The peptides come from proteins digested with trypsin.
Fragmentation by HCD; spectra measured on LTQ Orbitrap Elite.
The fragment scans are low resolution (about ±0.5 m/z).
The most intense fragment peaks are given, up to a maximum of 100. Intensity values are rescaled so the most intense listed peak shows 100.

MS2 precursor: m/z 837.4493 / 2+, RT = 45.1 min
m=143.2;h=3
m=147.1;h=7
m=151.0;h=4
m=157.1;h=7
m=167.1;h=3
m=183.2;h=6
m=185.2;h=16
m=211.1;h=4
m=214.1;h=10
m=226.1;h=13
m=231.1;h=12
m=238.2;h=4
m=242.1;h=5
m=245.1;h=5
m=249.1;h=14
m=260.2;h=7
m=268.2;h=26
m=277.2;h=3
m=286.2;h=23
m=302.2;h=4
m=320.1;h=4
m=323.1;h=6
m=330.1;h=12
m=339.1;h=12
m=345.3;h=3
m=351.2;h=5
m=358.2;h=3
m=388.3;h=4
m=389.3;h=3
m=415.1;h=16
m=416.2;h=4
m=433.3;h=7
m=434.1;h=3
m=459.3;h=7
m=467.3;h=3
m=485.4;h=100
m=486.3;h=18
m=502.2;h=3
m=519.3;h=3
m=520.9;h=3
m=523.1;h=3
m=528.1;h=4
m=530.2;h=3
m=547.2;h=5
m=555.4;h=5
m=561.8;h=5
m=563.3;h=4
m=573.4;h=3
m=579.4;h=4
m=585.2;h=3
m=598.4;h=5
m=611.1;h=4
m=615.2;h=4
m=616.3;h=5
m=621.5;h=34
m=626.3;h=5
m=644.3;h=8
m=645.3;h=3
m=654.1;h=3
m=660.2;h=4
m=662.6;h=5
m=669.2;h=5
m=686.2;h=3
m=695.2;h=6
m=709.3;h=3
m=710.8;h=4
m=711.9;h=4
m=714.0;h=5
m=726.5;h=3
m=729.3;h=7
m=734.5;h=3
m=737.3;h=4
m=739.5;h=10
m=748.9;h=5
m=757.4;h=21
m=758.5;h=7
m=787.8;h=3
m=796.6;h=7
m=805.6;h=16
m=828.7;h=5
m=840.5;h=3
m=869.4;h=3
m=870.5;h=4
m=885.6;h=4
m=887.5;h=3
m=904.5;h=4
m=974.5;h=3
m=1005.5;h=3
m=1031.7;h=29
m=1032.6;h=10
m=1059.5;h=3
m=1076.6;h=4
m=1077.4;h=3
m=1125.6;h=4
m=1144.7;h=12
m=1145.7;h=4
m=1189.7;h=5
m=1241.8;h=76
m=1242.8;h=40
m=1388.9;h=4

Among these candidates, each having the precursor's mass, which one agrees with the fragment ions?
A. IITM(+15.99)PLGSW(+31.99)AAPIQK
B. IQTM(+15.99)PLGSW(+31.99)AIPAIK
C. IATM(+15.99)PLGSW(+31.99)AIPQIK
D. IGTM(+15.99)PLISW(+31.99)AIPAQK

Option C, IATM(+15.99)PLGSW(+31.99)AIPQIK. A count of matched b and y ions gives 4 for A, 7 for B, 22 for C and 3 for D.

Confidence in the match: fairly high
Peak assignments: y1 at 147.1, y2 at 260.2, y3 at 388.3, y4 at 485.4, y5 at 598.4, y7 at 887.5, y9 at 1031.7, y10 at 1144.7, y11 at 1241.8, y11 2+ at 621.5, y12 at 1388.9, b2 at 185.2, b3 at 286.2, b4 at 433.3, b9 at 1005.5, b10 at 1076.6, b11 at 1189.7, y4-H2O at 467.3, y7-NH3 at 870.5, b2-H2O at 167.1, b3-H2O at 268.2, b4-H2O at 415.1, a2 at 157.1, a5 at 502.2, b4-H2O 13C at 416.2, y4 13C at 486.3, y9 13C at 1032.6, b10 13C at 1077.4, y10 13C at 1145.7, y11 13C at 1242.8